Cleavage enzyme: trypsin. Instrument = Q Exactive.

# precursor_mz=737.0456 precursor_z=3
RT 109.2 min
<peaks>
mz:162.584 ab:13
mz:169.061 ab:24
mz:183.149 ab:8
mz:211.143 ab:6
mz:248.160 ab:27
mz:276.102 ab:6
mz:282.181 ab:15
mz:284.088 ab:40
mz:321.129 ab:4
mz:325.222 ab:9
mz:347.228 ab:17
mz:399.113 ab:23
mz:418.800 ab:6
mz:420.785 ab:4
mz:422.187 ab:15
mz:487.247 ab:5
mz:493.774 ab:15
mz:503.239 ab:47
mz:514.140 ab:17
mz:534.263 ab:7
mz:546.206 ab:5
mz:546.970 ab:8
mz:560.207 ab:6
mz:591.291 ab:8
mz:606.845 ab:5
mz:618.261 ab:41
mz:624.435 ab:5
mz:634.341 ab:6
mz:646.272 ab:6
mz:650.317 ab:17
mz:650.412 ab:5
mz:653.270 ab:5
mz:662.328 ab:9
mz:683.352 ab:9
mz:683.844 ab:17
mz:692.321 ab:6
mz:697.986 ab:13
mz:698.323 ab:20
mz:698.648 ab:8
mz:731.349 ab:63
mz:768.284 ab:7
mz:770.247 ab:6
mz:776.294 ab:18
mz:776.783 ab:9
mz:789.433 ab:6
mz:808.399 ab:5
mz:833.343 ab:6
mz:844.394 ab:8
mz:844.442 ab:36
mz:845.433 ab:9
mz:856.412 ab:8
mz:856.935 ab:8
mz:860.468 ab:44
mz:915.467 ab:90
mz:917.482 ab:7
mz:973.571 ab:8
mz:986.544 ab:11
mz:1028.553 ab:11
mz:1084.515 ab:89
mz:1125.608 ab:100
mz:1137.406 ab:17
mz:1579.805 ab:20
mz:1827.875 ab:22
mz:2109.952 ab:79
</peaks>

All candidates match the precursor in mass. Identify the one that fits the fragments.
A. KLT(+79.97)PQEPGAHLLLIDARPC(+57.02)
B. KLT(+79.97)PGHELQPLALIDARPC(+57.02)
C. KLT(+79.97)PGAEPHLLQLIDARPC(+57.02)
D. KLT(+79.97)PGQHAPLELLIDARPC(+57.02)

Choice B, KLT(+79.97)PGHELQPLALIDARPC(+57.02). Count of matched b and y ions: 7 for A, 13 for B, 7 for C and 7 for D.

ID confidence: confident
Matched peaks: int PL-CO at 183.149; int PL at 211.143; y2 at 276.102; int PLA at 282.181; b3-H3PO4 at 325.222; b7(2+) at 422.187; b9-H3PO4(2+) at 493.774; y4 at 503.239; int PGHEL at 534.263; b10(2+) at 591.291; y5 at 618.261; int PGHELQ at 662.328; b12(2+) at 683.352; y6 at 731.349; y7 at 844.442; y15(2+) at 845.433; y8 at 915.467; b9-H3PO4 at 986.544; y9 at 1028.553; b9 at 1084.515; y10 at 1125.608